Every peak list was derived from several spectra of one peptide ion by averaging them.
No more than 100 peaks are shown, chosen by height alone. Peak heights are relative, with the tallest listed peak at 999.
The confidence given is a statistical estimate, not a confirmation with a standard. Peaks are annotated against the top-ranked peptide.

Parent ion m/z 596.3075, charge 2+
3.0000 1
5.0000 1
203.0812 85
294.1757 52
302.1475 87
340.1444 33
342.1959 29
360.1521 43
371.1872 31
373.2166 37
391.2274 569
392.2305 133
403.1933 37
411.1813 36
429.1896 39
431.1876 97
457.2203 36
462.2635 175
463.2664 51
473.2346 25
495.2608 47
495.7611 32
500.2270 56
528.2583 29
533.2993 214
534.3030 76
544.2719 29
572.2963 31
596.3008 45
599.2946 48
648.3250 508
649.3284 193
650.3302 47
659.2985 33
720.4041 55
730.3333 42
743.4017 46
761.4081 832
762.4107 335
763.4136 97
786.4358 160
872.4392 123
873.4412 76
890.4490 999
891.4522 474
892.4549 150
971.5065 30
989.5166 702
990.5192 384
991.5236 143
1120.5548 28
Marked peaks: {"294.1757": "y2", "391.2274": "y3", "462.2635": "y4", "533.2993": "y5", "648.3250": "y6", "761.4081": "y7", "890.4490": "y8", "989.5166": "y9", "495.2608": "y9^2+", "1120.5548": "y10", "203.0812": "b2", "302.1475": "b3", "431.1876": "b4", "544.2719": "b5", "659.2985": "b6", "730.3333": "b7", "373.2166": "y3-18", "743.4017": "y7-18", "872.4392": "y8-18", "971.5065": "y9-18", "403.1933": "a4", "596.3008": "prec^2+", "342.1959": "internal-VEL", "360.1521": "internal-MVE", "371.1872": "internal-LDAA", "429.1896": "internal-ELDA", "457.2203": "internal-VELD", "473.2346": "internal-MVEL", "392.2305": "y3 isotope", "463.2664": "y4 isotope", "495.7611": "y9^2+ isotope", "534.3030": "y5 isotope", "649.3284": "y6 isotope", "650.3302": "y6 2nd isotope", "762.4107": "y7 isotope", "763.4136": "y7 2nd isotope", "873.4412": "y8-18 isotope", "891.4522": "y8 isotope", "892.4549": "y8 2nd isotope", "990.5192": "y9 isotope", "991.5236": "y9 2nd isotope"}
Sequence: AMVELDAAPFK (prob. 0.99)
Mods: none; Chemical formula: C54H86N12O16S; Monoisotopic mass: 1190.6005 Da; Intensity explained: 94%; Backbone bonds with an ion: 9 of 10

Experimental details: In terms of species, the sample is from Zea mays. Ion dissociation was performed by CID.